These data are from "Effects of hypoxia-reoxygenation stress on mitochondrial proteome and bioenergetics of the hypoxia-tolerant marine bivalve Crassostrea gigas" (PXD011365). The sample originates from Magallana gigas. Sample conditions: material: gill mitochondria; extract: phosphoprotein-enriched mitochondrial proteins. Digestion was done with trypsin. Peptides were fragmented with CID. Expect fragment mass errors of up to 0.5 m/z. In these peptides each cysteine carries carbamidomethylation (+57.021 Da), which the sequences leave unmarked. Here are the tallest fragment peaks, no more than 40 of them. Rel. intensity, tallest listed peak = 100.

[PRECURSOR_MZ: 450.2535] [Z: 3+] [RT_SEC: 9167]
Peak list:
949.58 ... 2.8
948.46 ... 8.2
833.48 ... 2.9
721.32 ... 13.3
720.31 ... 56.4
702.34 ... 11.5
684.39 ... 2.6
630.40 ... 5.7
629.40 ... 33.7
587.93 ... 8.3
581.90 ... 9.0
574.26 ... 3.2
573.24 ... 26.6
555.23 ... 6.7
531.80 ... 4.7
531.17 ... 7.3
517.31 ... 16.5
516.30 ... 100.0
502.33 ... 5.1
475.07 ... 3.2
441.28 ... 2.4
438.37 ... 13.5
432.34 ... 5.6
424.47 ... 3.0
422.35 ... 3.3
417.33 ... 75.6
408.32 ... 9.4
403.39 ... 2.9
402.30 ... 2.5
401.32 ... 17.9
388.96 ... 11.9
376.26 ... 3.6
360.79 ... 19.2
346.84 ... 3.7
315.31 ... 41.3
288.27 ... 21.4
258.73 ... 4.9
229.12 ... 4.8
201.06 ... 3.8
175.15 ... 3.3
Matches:
1. VSSLDAFLDLIR - 0.99
Monoisotopic mass: 1347.7398 Da | Precursor error: -0.8 ppm | Matched intensity: 90% | Neutral mass: 1347.739 Da | Order not fixed by the main ion series: V1-S2, S3-D5
Fragment assignments: y1 (175.15); y2 (288.27); y3 (401.32); y3++ (201.06); y4 (516.30); y4++ (258.73); y5 (629.40); y5++ (315.31); y6++ (388.96); y7++ (424.47); y10++ (581.90); b5 (502.33); b6 (573.24); b7 (720.31); b7++ (360.79); b8 (833.48); b8++ (417.33); b9 (948.46); b11++ (587.93); b6-H2O (555.23); b7-H2O (702.34); b8-H2O++ (408.32); y3 13C (402.30); y4 13C (517.31); b6 13C (574.26); y5 13C (630.40); b7 13C (721.32); b9 13C (949.58)